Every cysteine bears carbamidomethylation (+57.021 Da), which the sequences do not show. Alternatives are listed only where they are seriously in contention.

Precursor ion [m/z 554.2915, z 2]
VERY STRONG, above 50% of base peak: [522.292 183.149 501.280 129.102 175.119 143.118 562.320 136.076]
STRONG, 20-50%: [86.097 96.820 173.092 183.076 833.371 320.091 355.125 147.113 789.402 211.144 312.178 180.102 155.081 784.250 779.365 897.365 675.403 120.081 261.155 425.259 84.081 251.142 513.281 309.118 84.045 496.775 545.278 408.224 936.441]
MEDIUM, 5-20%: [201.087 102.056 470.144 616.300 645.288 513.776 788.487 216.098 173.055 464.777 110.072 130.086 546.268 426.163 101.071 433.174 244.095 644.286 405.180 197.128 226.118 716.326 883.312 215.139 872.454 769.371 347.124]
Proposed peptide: N[+0.9840]GM[+15.9949]LLHIHR - confident, 99%
Formula: C47H78N16O13S | Calculated monoisotopic mass: 1106.5655 Da | Precursor error: +2.7 ppm | Share of listed intensity explained: 28% | Cleavages seen: 8 of 8 | Residues the ladder does not order: none
Matched peaks:
86.097 → L/I immonium
110.072 → H immonium
173.055 → b2+
175.119 → y1+
312.178 → y2+
320.091 → b3+
405.180 → a4+
425.259 → y3+
433.174 → b4+
464.777 → y8-CH4SO++
496.775 → y8++
522.292 → precursor-CH4SO++
545.278 → precursor-H2O++
562.320 → y4+
675.403 → y5+
788.487 → y6+

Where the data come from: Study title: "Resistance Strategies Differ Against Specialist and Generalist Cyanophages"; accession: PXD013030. Conditions of this sample: organism: Synechococcus; treatment: cyanophage infection. The protein sample was treated with trypsin for digestion. The instrument in this experiment was Q Exactive; ions were fragmented by HCD.